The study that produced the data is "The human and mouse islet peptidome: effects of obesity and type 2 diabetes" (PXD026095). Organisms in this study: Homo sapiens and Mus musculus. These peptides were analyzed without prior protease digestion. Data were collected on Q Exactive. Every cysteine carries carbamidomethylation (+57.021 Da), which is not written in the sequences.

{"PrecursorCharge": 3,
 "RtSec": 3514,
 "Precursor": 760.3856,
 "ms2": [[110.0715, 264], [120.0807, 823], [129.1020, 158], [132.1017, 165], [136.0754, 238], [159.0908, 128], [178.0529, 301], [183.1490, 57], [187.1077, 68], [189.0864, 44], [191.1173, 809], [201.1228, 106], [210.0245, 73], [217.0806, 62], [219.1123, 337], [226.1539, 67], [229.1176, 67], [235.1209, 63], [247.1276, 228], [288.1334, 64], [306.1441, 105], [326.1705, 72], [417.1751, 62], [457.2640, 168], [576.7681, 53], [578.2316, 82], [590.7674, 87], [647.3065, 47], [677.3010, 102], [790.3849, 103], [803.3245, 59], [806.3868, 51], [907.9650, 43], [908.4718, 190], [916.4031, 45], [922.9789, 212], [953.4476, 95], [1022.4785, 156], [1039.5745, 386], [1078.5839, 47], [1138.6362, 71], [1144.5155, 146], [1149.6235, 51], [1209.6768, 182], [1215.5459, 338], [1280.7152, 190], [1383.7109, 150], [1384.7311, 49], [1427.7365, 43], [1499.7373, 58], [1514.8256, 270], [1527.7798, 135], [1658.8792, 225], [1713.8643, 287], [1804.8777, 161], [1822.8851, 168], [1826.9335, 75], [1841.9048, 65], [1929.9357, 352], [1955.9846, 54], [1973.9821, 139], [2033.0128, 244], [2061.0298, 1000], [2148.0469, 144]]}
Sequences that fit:
1. AFSEWGSPHAAVPRELSPLDL (99%)
Modifications: none; Molecular formula: C104H155N27O31; Monoisotopic mass: 2278.1382 Da; Explained intensity: 65%; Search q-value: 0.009; Neutral mass: 2278.135 Da
Marked peaks: 110.07 [immonium H], 120.08 [immonium F], 132.10 [y1], 159.09 [immonium W], 189.09 [internal SE-CO], 191.12 [a2], 201.12 [internal LS], 217.08 [internal SE], 219.11 [b2], 229.12 [y2-H2O], 247.13 [y2], 288.13 [b3-H2O], 306.14 [b3], 326.17 [internal PLD], 417.18 [b4-H2O], 457.26 [y4], 922.98 [y17++], 1039.57 [y9], 1138.64 [y10], 1209.68 [y11], 1280.72 [y12], 1514.83 [y14], 1658.88 [y16], 1804.88 [b17-H2O], 1822.89 [b17], 1826.93 [y17-H2O], 1955.98 [y18-H2O], 1973.98 [y18], 2033.01 [b19], 2061.03 [y19], 2148.05 [b20]